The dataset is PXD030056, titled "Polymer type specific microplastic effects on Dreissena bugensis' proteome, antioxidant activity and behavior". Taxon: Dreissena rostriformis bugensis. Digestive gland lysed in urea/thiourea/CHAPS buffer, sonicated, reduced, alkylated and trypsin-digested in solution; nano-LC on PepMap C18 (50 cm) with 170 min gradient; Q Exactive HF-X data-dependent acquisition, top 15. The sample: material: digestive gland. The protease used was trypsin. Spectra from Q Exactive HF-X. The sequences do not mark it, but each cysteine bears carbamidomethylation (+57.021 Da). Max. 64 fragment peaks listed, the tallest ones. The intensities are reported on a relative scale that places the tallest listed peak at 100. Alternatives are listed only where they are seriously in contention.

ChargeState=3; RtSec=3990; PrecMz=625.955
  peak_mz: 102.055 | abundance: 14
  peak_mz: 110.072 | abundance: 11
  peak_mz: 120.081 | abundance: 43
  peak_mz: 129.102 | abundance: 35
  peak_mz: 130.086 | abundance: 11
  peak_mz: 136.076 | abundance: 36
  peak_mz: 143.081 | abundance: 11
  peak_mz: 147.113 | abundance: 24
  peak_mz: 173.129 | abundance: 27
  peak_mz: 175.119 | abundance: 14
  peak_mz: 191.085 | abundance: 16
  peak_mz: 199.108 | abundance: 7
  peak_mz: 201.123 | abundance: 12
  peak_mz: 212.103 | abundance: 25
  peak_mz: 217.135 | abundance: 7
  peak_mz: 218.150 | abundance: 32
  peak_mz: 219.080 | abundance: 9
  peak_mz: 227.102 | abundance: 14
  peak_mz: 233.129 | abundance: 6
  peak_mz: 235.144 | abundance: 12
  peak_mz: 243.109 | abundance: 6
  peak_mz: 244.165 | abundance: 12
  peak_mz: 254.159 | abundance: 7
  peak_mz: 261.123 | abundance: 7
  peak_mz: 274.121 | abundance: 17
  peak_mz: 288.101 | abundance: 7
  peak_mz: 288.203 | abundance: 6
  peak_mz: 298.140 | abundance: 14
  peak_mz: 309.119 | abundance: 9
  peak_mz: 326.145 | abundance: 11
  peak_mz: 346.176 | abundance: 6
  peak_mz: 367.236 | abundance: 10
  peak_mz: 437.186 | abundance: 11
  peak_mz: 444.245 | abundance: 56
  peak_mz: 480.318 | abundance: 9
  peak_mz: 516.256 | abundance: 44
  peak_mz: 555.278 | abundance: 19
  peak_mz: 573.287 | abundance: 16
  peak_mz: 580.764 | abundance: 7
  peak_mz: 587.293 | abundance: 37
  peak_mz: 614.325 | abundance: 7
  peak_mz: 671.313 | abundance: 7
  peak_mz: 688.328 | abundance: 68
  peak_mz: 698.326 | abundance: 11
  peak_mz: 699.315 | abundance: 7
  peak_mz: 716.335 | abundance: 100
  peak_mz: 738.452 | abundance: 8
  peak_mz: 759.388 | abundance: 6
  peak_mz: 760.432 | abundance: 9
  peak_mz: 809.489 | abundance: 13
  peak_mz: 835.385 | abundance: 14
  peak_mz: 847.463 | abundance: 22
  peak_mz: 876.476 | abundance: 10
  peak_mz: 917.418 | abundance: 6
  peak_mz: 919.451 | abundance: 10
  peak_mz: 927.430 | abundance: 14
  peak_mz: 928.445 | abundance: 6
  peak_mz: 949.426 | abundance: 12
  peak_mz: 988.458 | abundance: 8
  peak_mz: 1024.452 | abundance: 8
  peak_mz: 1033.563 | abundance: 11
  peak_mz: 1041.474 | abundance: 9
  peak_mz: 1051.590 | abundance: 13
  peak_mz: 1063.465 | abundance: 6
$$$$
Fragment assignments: 102.055 immonium E, 120.081 immonium F, 129.102 y1-H2O, 130.086 y1-NH3, 147.113 y1, 199.108 internal EP-CO, 201.123 y2-NH3, 212.103 internal PN, 218.150 y2, 227.102 internal EP, 254.159 b2, 298.140 internal AEP, 326.145 internal PNN, 444.245 y4, 516.256 b4, 555.278 y5-H2O, 573.287 y5, 580.764 y10^2+, 587.293 b5, 698.326 b6-H2O, 699.315 b6-NH3, 716.335 b6, 835.385 y7, 927.430 b8, 949.426 y8, 1024.452 b9-NH3, 1041.474 b9, 1063.465 y9
Candidate: RPFDAEPNNFDEPEAK
Probability correct: 99%
Chemical formula: C82H118N22O29
Theoretical neutral mass: 1874.8435 Da
Matched intensity: 57%
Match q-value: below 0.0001
From protein: K Homology domain-containing protein (DPMN_150610, A0A9D4FE32)
Position in protein: 37-52
Measured neutral mass: 1874.843 Da
Stretches of unproven order: R1-P2, F3-D4, F10-D11, P13-E14